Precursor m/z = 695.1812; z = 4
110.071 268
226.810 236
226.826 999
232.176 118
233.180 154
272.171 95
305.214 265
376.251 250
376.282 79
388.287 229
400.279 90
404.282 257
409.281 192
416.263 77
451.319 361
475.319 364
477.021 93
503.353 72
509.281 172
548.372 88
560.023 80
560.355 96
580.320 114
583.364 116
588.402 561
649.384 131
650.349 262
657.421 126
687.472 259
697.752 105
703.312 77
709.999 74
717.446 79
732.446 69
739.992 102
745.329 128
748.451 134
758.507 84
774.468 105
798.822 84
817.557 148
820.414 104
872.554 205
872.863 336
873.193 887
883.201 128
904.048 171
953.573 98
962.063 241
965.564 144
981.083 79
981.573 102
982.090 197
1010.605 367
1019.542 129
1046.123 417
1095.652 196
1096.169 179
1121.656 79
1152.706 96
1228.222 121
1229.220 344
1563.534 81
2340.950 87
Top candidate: (+304.21)-AVLVAGGVEAEK(+304.21)LDK(+304.21)LPR
P(correct): 99%
Molecular formula: C107[13C]21H220N26[15N]6O34
Calculated mass: 2776.6996 Da
Bond coverage: 11 of 17
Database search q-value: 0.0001
Measured neutral mass: 2776.696 Da
Order not fixed by the main ion series: A10-D14, K15-L16, P17-R18
Ion assignments: 272.171 -> y2; 305.214 -> intact tag; 376.251 -> b1; 409.281 -> y4++; 475.319 -> b2; 560.023 -> y9+++; 560.355 -> y9+++ 13C; 588.402 -> b3; 687.472 -> b4; 697.752 -> y14+++; 758.507 -> b5; 817.557 -> y4; 872.554 -> b7; 904.048 -> y10++; 981.083 -> b14++; 982.090 -> y12++; 1010.605 -> y13++; 1046.123 -> y14++; 1095.652 -> y15++

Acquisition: The digest was prepared with trypsin. MS used: Orbitrap Fusion Lumos.